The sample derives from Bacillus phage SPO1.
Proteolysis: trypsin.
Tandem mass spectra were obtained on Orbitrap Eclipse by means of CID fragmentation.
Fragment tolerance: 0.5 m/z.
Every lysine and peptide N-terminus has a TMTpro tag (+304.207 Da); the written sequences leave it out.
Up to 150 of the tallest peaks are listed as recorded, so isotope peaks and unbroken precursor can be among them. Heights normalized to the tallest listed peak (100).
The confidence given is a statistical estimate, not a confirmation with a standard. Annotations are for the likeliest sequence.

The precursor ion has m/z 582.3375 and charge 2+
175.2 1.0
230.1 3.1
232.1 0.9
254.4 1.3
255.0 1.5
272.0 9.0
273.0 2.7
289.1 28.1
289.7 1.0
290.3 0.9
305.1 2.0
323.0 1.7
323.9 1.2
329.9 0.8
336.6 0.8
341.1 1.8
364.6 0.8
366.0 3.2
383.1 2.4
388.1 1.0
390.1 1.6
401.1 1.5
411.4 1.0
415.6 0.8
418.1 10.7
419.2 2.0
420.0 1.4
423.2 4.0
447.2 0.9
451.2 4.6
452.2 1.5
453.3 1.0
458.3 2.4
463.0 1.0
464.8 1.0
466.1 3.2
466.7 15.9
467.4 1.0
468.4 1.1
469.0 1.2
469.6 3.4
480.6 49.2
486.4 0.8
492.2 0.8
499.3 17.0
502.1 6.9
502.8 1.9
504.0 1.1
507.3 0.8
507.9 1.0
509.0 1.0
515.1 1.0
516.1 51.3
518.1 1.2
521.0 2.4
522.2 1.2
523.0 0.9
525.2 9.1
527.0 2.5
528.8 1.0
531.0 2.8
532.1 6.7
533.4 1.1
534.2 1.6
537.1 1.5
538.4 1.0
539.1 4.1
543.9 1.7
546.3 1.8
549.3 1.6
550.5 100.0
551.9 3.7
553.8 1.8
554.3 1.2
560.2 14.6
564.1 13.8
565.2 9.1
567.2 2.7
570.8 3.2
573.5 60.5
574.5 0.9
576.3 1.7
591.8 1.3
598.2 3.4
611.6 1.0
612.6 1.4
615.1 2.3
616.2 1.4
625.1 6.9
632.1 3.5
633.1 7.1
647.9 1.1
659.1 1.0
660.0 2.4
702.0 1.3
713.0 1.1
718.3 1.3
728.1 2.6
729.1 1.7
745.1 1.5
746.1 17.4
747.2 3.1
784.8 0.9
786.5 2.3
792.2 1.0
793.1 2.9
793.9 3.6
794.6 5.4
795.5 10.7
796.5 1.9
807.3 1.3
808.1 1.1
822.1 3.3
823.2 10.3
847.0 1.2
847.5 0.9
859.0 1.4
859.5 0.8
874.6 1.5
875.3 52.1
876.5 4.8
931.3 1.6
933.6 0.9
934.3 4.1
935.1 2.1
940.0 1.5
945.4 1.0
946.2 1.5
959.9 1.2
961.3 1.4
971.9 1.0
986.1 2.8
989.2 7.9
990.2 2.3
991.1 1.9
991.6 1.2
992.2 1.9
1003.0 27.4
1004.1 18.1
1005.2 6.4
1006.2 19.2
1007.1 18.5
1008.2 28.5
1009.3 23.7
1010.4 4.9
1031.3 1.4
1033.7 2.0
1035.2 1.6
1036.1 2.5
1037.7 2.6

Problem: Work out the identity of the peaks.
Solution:
ion	m/z
y2 +NR	289.1
y4 +IE	531.0
y5 +T	632.1
y6 +N	746.1
b2 +LN	532.1
b3 +T	633.1
b5 +IE	875.3
b6 +N	989.2
y2-NH3	272.0
b1 or y3	418.1
parent-H2O 2+	573.5
y6 isotope	747.2
b6 isotope	990.2

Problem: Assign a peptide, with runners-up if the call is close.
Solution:
  LNTIENR 95%

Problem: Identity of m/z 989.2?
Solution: Ion b6 is the peak at m/z 989.2: the first 6 residues (LNTIEN), charge 1+.

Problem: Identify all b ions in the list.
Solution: b2, b3, b5 and b6.

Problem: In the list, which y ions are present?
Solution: y2, y4, y5 and y6.